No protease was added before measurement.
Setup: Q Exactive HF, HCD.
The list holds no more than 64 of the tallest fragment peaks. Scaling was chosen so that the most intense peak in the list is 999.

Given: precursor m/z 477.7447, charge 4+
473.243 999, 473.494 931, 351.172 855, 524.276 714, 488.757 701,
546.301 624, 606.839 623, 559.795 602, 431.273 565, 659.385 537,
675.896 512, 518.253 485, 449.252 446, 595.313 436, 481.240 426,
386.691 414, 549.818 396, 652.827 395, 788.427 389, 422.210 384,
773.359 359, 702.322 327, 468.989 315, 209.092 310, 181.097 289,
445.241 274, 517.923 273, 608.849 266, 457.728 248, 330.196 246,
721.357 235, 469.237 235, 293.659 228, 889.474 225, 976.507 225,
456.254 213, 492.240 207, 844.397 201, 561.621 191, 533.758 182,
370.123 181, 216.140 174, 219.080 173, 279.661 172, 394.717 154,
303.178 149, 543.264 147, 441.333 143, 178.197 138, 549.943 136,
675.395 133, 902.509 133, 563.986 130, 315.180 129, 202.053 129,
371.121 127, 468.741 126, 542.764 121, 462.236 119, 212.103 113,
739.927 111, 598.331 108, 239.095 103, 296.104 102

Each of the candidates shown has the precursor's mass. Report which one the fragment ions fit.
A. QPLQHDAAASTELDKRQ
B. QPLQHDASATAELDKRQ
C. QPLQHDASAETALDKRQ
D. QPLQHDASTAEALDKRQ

It's A: QPLQHDAAASTELDKRQ. b and y ions matched to peaks: 19 for A, 14 for B, 12 for C and 12 for D.

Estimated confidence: very strong, 99%
Ions assigned:
209.092  b2-NH3+
216.140  y3++
293.659  b5-H2O++
303.178  y2+
330.196  y5++
351.172  b6-H2O++
386.691  b7-H2O++
394.717  y6++
422.210  b8-H2O++
431.273  y3+
445.241  y7++
449.252  b4-H2O+
457.728  b9-H2O++
473.243  precursor-H2O++++
473.494  precursor-NH3++++
481.240  y13+++
488.757  y8++
524.276  y9++
546.301  y4+
559.795  y10++
561.621  y15+++
595.313  y11++
652.827  y12++
659.385  y5+
702.322  b6-NH3+
721.357  y13++
773.359  b7-NH3+
788.427  y6+
844.397  b8-NH3+
889.474  y7+
976.507  y8+